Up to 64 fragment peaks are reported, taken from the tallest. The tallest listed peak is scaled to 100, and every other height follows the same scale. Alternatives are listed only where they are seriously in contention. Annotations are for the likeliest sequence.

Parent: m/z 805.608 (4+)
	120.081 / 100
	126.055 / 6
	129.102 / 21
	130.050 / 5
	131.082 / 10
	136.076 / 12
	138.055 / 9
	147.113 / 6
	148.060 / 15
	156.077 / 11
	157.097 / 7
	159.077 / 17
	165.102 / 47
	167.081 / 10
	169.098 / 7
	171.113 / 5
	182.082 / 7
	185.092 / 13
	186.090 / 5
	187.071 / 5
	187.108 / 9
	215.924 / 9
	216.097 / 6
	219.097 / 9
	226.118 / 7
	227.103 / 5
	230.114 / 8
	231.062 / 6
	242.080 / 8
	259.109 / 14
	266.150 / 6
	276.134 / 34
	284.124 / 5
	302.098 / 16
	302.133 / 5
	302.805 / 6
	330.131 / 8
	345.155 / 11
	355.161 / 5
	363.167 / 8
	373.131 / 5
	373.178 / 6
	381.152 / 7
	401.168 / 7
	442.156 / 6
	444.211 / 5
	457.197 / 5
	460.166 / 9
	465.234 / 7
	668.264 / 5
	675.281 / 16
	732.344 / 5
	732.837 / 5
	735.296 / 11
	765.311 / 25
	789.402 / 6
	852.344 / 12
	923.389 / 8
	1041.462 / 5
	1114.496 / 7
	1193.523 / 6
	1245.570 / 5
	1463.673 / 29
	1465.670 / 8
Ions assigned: 148.060 = y1; 219.097 = y2; 675.281 = y6; 1463.673 = y13; 732.344 = y13^2; 1114.496 = y21^2; 1193.523 = y23^2; 276.134 = b2; 363.167 = b3; 735.296 = b7; 130.050 = y1-H2O; 330.131 = y3-H2O; 259.109 = b2-NH3; 345.155 = b3-H2O; 131.082 = internal SA-CO; 157.097 = internal SP-CO; 159.077 = internal SA; 167.081 = internal SP-H2O; 169.098 = internal PA; 171.113 = internal VA; 185.092 = internal SP; 187.071 = internal AD; 216.097 = internal QS; 227.103 = internal EP; 230.114 = internal SAA; 231.062 = internal DD; 266.150 = internal PAP; 284.124 = internal DPA; 302.098 = internal ADD; 302.133 = internal TEA; 381.152 = internal AGHD; 401.168 = internal ADDV; 120.081 = imm. F
Leading candidate: FQSAADDVASPSAEAGHDPAPTRHEPETEAE
Est. probability: 90%
Also possible: none
Mods: none
Share of listed intensity explained: 59%
Cleavages seen: 9 of 30
Residues the ladder does not order: F1-Q2, A4-D7, A9-S10, P11-D18, P19-E25, P26-E29

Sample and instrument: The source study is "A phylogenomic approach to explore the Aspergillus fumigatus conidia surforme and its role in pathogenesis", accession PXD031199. Experimental condition: material: conidial surface peptides (trypsin shaving); medium: potato dextrose agar. The protein sample was treated with trypsin for digestion. Data were collected on Q Exactive HF.